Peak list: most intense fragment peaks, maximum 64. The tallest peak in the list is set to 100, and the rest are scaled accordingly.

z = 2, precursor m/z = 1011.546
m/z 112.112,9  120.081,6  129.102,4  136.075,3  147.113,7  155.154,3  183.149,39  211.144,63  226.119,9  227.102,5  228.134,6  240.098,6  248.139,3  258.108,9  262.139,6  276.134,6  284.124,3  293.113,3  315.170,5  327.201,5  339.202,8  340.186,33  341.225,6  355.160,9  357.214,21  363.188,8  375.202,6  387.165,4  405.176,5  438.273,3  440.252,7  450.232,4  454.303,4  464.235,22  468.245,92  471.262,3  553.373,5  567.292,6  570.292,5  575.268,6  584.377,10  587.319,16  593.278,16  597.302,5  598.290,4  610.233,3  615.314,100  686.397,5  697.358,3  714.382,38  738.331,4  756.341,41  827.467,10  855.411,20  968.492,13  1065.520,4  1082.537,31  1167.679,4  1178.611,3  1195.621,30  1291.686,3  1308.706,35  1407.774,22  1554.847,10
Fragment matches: 147.113 = y1, 262.139 = y2, 363.188 = y3, 464.235 = y4, 593.278 = y5, 756.341 = y6, 855.411 = y7, 968.492 = y8, 1082.537 = y9, 1195.621 = y10, 1308.706 = y11, 1407.774 = y12, 1554.847 = y13, 211.144 = b2, 340.186 = b3, 468.245 = b4, 615.314 = b5, 714.382 = b6, 827.467 = b7, 1167.679 = b10, 129.102 = y1-H2O, 575.268 = y5-H2O, 738.331 = y6-H2O, 1065.520 = y9-NH3, 1291.686 = y11-NH3, 450.232 = b4-H2O, 597.302 = b5-H2O, 598.290 = b5-NH3, 697.358 = b6-NH3, 112.112 = a1, 183.149 = a2, 440.252 = a4, 587.319 = a5, 228.134 = int(LN), 240.098 = int(EQ-H2O), 248.139 = int(QF-CO), 258.108 = int(EQ), 276.134 = int(QF), 293.113 = int(YE), 327.201 = int(NLV), 375.202 = int(QFV), 387.165 = int(EQF-H2O), 405.176 = int(EQF), 454.303 = int(LLNL), 120.081 = immonium F, 136.075 = immonium Y
Peptide: (+26)-LAEQFVLLNLVYETTDK - fairly confident, 85%
Bonds covered: 15 of 16; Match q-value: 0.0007; Protein: Anterior gradient protein 2 homolog (AGR2, O95994); Position in protein: 100-116; Species: Homo sapiens

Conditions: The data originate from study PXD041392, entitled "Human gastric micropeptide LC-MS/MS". Sample origin: Homo sapiens. enzyme=trypsin. Instrument = Orbitrap Fusion Lumos; fragmentation = HCD.